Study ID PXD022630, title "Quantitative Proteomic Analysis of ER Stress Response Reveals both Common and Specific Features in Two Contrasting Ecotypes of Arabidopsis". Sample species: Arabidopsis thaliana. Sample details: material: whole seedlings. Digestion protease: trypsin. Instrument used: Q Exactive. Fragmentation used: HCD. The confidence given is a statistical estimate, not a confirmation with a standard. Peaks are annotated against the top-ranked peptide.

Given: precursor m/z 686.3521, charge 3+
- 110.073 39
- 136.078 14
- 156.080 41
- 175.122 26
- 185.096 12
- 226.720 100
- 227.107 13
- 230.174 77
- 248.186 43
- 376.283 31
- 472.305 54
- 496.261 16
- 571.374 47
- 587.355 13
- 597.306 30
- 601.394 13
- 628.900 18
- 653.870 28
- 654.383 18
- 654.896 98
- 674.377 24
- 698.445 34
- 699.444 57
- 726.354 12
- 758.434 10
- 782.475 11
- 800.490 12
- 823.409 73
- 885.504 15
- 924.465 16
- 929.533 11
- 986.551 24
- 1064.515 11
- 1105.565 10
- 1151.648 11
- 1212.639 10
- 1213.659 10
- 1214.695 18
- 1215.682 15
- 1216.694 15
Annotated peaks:
mz,ion
175.12,y1 +R
496.26,y4 +GTY
597.31,y5 +T
726.35,y6 +E
823.41,y7 +P
924.47,y8 +T
472.31,b2 +(tmt)-IE
571.37,b3 +V
699.44,b4 +Q
800.49,b5 +T
929.53,b6 +E
986.55,b7 +G
1064.52,y10-CH4SO
782.48,b5-H2O
136.08,immonium Y
230.17,whole tag
Peptide: (tmt)-IEVQTEGM(ox)TPETGTYR
Confidence: near certain, 99%
Other possibilities: none
PTMs: a TMT 6/10/11-plex tag on the N-terminus and oxidation on M8 | Formula: C84[13C]4H142N21[15N]O32S | Calculated monoisotopic mass: 2055.9986 Da | Error: +17.4 ppm | Observed mass: 2056.034 Da | Residues whose order the peaks leave open: I1-E2, G13-Y15